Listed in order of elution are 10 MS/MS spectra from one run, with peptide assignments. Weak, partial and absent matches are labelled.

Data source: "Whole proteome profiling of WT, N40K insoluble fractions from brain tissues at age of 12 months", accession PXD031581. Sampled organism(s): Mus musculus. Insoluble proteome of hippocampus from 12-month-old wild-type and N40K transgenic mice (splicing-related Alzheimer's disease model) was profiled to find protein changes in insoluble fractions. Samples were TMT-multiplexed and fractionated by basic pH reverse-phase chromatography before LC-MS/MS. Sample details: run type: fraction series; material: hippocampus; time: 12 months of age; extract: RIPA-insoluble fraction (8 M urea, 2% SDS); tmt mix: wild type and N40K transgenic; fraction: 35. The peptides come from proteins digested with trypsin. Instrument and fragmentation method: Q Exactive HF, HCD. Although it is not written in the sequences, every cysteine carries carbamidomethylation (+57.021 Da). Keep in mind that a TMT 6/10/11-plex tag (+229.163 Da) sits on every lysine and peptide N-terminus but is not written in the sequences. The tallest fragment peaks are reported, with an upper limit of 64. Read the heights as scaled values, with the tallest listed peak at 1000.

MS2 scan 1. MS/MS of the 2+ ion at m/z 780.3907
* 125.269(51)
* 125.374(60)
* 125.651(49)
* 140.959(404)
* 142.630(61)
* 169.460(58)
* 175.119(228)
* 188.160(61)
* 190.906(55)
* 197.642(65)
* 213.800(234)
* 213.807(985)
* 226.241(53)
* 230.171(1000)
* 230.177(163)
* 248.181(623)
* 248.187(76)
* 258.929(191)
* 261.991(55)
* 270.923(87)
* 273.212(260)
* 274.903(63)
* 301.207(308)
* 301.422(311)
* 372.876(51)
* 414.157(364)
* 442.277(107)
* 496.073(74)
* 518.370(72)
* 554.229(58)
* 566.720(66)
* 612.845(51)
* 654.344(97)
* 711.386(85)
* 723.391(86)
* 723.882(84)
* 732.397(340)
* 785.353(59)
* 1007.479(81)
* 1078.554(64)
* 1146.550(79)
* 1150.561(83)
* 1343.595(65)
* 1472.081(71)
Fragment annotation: no assignments
Proposed sequence: none found

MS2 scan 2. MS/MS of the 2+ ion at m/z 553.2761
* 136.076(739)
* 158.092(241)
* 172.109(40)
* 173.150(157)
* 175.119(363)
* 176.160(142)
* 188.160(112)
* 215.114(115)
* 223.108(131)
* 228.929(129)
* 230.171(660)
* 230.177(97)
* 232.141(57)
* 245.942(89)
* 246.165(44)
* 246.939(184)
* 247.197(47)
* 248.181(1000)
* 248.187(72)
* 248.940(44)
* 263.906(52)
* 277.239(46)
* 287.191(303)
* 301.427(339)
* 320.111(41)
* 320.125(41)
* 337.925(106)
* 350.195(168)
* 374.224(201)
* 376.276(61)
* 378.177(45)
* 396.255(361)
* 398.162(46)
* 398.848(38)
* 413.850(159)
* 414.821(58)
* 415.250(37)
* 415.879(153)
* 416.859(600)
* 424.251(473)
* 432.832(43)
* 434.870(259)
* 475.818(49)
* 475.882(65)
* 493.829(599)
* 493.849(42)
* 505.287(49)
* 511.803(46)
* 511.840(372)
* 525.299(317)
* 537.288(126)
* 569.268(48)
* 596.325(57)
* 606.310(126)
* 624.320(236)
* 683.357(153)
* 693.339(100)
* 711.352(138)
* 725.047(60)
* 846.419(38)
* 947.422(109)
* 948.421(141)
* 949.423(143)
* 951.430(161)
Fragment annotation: {"175.119": "y1 +R", "232.141": "y2 +G", "569.268": "y5 +SSY", "287.191": "b1 +G", "374.224": "b2 +S", "537.288": "b3 +Y", "624.320": "b4 +S", "711.352": "b5 +S", "158.092": "y1-NH3", "215.114": "y2-NH3", "378.177": "y3-NH3", "606.310": "b4-H2O", "693.339": "b5-H2O", "596.325": "a4", "683.357": "a5", "136.076": "imm. Y", "230.171": "tag ion"}
Proposed sequence: GSYSSYGR, 95%
Order not fixed by the main ion series: none

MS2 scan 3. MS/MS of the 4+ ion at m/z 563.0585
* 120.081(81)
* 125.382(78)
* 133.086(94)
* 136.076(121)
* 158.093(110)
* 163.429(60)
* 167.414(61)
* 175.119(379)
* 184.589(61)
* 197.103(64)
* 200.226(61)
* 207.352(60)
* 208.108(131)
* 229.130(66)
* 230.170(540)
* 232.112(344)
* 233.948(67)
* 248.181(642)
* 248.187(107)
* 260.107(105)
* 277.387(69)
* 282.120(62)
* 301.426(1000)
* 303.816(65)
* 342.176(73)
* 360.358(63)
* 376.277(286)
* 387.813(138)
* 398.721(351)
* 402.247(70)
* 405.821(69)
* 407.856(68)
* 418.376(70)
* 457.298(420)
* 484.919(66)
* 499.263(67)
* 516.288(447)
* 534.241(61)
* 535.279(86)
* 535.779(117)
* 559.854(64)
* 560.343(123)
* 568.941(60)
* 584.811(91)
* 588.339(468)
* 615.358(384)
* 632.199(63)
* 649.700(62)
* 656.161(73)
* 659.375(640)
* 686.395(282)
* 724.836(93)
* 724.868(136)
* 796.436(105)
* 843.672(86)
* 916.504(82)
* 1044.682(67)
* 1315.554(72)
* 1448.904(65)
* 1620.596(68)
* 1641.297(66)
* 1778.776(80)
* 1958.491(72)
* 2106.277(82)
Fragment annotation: no assignments
Proposed sequence: unidentified

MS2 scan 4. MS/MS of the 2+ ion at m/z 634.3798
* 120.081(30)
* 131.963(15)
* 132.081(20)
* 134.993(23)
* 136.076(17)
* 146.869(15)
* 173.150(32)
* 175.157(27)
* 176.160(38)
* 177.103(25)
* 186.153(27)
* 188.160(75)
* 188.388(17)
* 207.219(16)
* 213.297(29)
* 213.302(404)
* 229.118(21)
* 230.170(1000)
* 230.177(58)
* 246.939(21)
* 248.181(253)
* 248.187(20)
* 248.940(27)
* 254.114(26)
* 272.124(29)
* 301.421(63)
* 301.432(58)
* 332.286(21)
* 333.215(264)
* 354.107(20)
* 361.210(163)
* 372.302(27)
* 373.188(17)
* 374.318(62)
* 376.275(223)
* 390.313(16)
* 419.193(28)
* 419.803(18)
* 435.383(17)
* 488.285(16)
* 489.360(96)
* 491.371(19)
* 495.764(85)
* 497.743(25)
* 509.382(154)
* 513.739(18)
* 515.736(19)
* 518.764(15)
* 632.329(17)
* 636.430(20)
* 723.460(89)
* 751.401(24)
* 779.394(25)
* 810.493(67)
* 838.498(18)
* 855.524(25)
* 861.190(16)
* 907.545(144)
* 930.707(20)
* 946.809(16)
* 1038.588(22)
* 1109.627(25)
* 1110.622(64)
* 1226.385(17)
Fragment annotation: {"376.275": "y1 +K", "489.360": "y2 +L", "636.430": "y3 +F", "723.460": "y4 +S", "810.493": "y5 +S", "907.545": "y6 +P", "361.210": "b1 +M", "632.329": "b4 +PSS", "779.394": "b5 +F", "333.215": "a1", "751.401": "a5", "254.114": "PSS-H2O internal", "272.124": "PSS internal", "419.193": "PSSF internal", "120.081": "imm. F", "230.170": "tag ion"}
Proposed sequence: MPSSFLK, 95%
Order not fixed by the main ion series: none

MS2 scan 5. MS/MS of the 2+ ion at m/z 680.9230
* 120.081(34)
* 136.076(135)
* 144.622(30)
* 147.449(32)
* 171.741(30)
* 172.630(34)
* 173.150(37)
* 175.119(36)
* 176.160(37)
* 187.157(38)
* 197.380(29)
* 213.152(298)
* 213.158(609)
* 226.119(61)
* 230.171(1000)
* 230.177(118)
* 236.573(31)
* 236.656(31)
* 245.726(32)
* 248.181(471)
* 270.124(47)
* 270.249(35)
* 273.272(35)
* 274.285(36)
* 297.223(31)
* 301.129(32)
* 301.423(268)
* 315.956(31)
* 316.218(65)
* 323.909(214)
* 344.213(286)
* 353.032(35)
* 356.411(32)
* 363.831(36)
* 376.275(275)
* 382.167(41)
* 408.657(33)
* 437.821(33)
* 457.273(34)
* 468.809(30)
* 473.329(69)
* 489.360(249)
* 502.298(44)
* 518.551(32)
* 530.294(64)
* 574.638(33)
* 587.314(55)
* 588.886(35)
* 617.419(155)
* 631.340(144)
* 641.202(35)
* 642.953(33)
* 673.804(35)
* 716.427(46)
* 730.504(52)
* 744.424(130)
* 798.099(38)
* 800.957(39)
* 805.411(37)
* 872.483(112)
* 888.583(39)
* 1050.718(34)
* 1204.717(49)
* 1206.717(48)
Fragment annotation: {"376.275": "y1 +K", "489.360": "y2 +L", "617.419": "y3 +Q", "730.504": "y4 +L", "344.213": "b1 +N", "530.294": "b2 +W", "631.340": "b3 +T", "744.424": "b4 +L", "872.483": "b5 +Q", "316.218": "a1", "502.298": "a2", "716.427": "a4", "230.171": "tag ion"}
Proposed sequence: NWTLQLK, 80%

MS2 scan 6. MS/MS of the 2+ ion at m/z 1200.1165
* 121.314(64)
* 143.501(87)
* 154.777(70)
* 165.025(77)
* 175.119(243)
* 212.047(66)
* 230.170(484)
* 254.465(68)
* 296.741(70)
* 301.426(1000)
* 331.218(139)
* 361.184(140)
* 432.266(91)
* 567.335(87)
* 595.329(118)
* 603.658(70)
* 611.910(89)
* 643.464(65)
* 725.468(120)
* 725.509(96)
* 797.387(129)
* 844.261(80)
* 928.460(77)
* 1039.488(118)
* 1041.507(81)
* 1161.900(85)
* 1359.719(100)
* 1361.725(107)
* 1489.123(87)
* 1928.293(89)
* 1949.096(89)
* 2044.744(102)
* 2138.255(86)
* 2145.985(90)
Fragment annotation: no assignments
Proposed sequence: no confident match

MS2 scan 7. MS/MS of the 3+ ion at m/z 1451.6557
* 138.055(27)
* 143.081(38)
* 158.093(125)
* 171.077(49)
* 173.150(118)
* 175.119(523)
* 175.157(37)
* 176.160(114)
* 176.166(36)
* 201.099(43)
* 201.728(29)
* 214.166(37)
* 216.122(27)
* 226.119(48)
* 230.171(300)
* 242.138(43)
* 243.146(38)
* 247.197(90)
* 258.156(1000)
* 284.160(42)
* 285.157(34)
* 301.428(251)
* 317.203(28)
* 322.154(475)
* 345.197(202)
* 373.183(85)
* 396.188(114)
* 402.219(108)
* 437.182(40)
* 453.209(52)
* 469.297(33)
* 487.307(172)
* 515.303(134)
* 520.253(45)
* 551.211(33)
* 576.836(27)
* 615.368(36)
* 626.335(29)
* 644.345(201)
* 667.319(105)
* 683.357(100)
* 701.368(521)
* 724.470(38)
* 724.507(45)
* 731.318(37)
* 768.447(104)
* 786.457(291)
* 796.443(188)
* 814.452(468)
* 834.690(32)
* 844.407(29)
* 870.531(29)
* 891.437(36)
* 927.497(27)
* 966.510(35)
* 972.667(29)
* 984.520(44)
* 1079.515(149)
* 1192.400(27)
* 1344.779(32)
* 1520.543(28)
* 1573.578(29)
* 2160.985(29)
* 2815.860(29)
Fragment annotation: no assignments
Proposed sequence: unknown

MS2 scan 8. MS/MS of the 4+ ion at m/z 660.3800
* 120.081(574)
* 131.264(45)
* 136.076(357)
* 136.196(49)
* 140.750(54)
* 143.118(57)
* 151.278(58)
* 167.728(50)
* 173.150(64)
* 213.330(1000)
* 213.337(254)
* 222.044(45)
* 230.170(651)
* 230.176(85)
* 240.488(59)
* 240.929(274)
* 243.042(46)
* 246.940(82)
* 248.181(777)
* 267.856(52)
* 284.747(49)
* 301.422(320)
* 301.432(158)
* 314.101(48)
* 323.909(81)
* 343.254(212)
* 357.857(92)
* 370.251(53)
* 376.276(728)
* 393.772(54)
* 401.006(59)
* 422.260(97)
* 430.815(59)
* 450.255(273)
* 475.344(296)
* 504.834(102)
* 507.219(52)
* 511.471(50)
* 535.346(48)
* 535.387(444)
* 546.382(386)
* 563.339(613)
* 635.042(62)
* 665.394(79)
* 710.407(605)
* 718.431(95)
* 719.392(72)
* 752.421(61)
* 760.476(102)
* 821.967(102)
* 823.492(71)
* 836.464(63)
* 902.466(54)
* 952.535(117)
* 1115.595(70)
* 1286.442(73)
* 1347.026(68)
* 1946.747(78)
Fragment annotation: no assignments
Proposed sequence: no confident match

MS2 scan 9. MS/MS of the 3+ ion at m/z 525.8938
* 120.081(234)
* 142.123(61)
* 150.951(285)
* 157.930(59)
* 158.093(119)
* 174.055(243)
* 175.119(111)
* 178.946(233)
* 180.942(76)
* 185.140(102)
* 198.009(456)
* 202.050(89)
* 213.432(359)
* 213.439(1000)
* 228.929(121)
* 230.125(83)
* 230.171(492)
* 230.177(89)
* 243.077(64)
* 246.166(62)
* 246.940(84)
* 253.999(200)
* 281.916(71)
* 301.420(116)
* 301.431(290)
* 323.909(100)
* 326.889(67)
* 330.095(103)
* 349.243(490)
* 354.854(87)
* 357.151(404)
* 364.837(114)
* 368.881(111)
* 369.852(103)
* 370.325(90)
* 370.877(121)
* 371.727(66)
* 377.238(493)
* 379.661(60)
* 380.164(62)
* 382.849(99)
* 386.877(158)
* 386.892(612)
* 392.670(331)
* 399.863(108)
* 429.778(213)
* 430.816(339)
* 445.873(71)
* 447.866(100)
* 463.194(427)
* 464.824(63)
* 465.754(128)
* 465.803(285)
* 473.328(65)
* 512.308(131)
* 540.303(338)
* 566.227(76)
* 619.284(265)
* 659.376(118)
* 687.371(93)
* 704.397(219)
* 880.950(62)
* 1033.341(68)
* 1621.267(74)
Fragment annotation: no assignments
Proposed sequence: no reliable match

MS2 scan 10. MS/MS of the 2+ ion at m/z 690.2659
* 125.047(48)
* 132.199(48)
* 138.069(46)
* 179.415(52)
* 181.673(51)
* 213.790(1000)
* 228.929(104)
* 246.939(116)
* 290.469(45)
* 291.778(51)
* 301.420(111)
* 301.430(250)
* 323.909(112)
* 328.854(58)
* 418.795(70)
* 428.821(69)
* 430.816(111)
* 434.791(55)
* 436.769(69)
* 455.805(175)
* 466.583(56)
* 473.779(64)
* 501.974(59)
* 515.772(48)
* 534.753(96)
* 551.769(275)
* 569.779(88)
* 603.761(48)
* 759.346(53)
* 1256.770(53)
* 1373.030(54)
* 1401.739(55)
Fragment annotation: no assignments
Proposed sequence: not identified